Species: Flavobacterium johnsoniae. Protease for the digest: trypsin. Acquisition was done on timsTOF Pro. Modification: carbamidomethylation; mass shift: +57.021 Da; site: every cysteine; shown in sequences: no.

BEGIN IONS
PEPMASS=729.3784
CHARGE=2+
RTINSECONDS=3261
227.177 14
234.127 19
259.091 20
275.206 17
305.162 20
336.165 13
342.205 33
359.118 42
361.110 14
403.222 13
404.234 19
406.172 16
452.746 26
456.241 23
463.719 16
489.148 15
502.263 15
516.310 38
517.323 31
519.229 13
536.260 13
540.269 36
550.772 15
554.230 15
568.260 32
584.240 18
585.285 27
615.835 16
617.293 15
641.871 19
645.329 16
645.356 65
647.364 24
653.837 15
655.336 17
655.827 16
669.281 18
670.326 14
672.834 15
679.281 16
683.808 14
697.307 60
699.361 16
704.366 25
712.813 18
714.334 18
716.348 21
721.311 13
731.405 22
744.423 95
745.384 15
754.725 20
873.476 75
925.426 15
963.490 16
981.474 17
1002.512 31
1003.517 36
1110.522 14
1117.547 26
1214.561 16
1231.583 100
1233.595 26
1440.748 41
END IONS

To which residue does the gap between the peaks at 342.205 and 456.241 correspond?
The residue mass of asparagine (N) is 114.043, which matches the gap of 114.036.

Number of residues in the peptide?
Length: 12 residues.

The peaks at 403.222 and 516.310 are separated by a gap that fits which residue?
The step is 113.088; leucine or isoleucine (L/I) has residue mass 113.084 and matches it.

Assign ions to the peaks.
b2 227.18; internal EE 259.09; b3 342.21; internal DNE 359.12; y3 403.22; b4 456.24; y4 516.31; b5-NH3 568.26; b5 585.29; y5 645.36; y11 2+ 672.83; b6-NH3 697.31; b6 714.33; y6 744.42; y7 873.48; b8-NH3 925.43; y8 1002.51; y8 isotope 1003.52; y10-NH3 1214.56; y10 1231.58

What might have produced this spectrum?
  LIDNEEVEIVER - very strong, 99%

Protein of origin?
SWIM zinc finger (SAMN05444388_102265, A0A1M5IV19), residues 378 to 389.